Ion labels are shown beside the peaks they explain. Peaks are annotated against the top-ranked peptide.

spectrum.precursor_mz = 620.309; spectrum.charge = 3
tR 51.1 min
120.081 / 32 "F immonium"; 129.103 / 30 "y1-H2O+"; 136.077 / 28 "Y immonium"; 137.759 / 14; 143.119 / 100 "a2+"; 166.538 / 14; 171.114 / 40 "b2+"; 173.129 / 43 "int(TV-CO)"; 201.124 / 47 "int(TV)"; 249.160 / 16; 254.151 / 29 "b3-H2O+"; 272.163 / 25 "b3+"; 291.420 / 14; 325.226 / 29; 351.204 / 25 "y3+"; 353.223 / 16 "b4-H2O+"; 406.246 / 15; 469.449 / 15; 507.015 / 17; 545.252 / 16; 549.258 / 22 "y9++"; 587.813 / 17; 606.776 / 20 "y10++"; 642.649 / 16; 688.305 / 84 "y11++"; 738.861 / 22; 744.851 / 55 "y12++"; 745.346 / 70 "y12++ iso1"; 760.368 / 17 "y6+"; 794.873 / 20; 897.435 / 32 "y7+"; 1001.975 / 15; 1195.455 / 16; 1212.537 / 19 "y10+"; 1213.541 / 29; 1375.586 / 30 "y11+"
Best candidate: GLTVIYDAEHFFDGFK
Reliability: 0.99
Competing matches: none found
Modified residues: none | Monoisotopic mass: 1857.8938 Da | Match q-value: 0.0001 | From protein: Citramalate synthase (SAMN02745219_01096, A0A1M6E4K7) | Residues: 137-152

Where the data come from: Organism: Desulfofundulus sp. TPOSR. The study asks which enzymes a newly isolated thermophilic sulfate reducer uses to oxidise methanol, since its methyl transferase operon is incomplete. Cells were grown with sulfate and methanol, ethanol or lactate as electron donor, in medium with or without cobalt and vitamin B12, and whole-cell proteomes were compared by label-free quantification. Cell pellets sonicated in Tris-HCl, reduced (DTT), denatured (urea), alkylated (acrylamide), protein aggregation capture on magnetic beads, trypsin digestion, C8 cleanup; nanoLC C18 50 min gradient, Orbitrap Exploris 480 MS/MS, label-free quantification. Sample details: strain: TPOSR (DSM 110707); genome: GCF_011393055.1; material: cells; treatment: lactate (20 mM) as electron donor; time: mid-exponential phase. Proteins were subjected to digestion with trypsin. Which instrument and fragmentation? Orbitrap Exploris 480 and HCD.